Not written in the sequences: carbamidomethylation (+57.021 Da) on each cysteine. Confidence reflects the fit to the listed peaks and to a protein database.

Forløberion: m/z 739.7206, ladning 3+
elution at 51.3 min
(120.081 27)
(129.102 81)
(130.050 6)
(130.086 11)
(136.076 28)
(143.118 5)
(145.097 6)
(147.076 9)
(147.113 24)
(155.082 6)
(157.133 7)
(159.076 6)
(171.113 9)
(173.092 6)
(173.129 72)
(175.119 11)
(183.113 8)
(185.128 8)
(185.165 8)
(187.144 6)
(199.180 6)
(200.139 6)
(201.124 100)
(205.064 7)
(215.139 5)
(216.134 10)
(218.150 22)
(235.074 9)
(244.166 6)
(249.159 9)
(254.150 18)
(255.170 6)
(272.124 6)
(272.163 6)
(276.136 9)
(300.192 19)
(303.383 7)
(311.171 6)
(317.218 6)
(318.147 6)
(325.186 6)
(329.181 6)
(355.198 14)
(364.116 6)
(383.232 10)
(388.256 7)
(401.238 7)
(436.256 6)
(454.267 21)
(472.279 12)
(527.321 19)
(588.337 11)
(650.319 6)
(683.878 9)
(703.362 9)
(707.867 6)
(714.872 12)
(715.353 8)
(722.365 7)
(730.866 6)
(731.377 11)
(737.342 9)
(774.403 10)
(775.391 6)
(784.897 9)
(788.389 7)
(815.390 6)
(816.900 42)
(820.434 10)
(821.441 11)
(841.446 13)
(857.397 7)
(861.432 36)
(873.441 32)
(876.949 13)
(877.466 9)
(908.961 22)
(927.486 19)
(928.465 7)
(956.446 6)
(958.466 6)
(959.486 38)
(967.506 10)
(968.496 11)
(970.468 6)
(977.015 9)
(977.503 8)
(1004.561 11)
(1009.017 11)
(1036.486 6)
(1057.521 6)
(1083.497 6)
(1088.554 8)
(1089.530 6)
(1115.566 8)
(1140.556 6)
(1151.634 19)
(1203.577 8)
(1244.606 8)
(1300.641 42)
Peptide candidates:
  SLVTAIGM[+15.9949]KPDQVSADAEAVAK: 0.99
PTMs: oxidation on M8
Formula: C94H161N25O34S
Monoisotopic mass: 2216.1358 Da
Matched intensity: 64%
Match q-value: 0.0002
Measured neutral mass: 2216.140 Da
Order not fixed by the main ion series: S1-L2, Q12-V13, A17-E18
Assignments: 147.11 y1, 218.15 y2, 317.22 y3, 388.26 y4, 588.34 y6, 703.36 y7, 774.40 y8, 861.43 y9, 1088.55 y11, 1203.58 y12, 1300.64 y13, 714.87 y14++, 788.39 y15++, 816.90 y16++, 873.44 y17++, 908.96 y18++, 959.49 y19++, 1009.02 y20++, 201.12 b2, 300.19 b3, 401.24 b4, 472.28 b5, 129.10 y1-H2O, 130.09 y1-NH3, 200.14 y2-H2O, 784.90 y16-CH4SO++, 841.45 y17-CH4SO++, 927.49 y19-CH4SO++, 977.02 y20-CH4SO++, 183.11 b2-H2O, 383.23 b4-H2O, 454.27 b5-H2O, 173.13 a2, 143.12 IG-CO internal, 145.10 TA-CO internal, 155.08 TA-H2O internal, 157.13 AI-CO internal, 159.08 SA internal, 171.11 IG internal, 173.09 TA internal, 185.13 AI internal, 205.06 GM[+15.9949] internal, 254.15 VTA-H2O internal, 272.12 AEA internal, 272.16 VTA internal, 276.14 M[+15.9949]K internal, 318.15 IGM[+15.9949] internal

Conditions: The protease here was trypsin. Fragmentation was done with HCD.